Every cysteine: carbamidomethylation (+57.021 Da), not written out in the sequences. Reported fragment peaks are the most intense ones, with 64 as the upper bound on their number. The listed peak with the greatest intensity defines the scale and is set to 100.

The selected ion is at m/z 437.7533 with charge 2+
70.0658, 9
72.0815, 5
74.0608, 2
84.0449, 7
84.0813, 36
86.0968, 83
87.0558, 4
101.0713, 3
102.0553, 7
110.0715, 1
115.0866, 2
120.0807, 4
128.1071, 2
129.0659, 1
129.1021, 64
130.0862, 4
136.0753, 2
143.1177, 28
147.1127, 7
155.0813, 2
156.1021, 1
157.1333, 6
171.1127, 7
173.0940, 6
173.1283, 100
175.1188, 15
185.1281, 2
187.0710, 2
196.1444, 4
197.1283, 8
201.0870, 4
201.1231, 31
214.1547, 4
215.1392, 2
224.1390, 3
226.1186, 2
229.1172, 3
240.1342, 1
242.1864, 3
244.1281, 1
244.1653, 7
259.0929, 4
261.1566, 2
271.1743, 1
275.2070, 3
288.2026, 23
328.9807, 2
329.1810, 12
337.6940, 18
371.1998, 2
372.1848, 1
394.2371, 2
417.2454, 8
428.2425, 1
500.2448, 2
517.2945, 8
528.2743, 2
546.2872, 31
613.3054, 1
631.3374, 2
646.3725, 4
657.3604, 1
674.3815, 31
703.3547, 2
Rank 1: SIKEEIR
Match confidence: 98%
Mods: none
Theoretical neutral mass: 873.4920 Da
Precursor error: +0.1 ppm
Bonds covered: 6 of 6
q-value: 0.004
Precursor neutral mass: 873.492 Da
Peaks accounted for: 173.1283: a_2, 86.0968: imm(L/I), 84.0813: imm(K-NH3), 201.1231: b_2, 546.2872: y_4, 674.3815: y_5, 288.2026: y_2, 337.6940: y_5²⁺, 175.1188: y_1, 329.1810: y_5-NH3²⁺, 417.2454: y_3, 84.0449: imm(E-H2O), 102.0553: imm(E), 259.0929: int(EE), 242.1864: int(IK), 394.2371: y_6²⁺, 528.2743: y_4-H2O, 271.1743: y_2-NH3, 657.3604: y_5-NH3

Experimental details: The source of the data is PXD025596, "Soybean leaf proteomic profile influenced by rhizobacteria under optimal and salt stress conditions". The sample analysed here came from Glycine max. Sample details: material: leaf; setting: growth chamber, vermiculite; time: 28 days after planting. Digestion protease: trypsin. The instrument in this experiment was Q Exactive HF.